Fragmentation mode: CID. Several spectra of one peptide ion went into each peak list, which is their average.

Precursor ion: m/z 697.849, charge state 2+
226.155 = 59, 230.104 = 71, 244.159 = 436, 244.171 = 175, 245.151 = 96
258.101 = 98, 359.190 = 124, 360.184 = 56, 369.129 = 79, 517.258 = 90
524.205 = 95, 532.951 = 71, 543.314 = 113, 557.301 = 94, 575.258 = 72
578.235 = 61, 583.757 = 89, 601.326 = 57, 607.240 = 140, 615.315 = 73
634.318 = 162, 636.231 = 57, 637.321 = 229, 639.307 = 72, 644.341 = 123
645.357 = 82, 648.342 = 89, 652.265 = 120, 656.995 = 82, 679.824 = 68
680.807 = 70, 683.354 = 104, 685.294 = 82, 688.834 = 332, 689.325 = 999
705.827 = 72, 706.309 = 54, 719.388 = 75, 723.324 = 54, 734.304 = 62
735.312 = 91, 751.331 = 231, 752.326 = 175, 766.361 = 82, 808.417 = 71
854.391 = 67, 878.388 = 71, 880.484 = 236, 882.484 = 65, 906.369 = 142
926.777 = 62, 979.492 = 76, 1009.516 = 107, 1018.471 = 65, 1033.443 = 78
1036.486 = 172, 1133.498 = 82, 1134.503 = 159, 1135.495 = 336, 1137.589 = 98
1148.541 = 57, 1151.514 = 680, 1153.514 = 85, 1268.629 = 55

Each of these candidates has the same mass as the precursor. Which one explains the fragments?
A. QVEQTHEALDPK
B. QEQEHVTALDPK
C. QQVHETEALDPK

B, i.e. QEQEHVTALDPK. Tally of matched b and y ions: 6 for A, 12 for B and 6 for C.

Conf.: confident
Annotated peaks: 689.325: p-NH3^2, 1151.514: b10, 688.834: p-H2O^2, 880.484: y8, 751.331: b6, 752.326: b6+i, 244.171: y2, 1036.486: b9, 1134.503: b10-NH3, 906.369: b8-NH3, 359.190: y3, 644.341: y6, 652.265: b5, 543.314: y5, 1009.516: y9, 1137.589: y10, 258.101: b2, 524.205: int. EQEH, 1133.498: b10-H2O, 369.129: b3-NH3, 230.104: a2, 1018.471: b9-H2O, 734.304: b6-NH3, 226.155: y2-H2O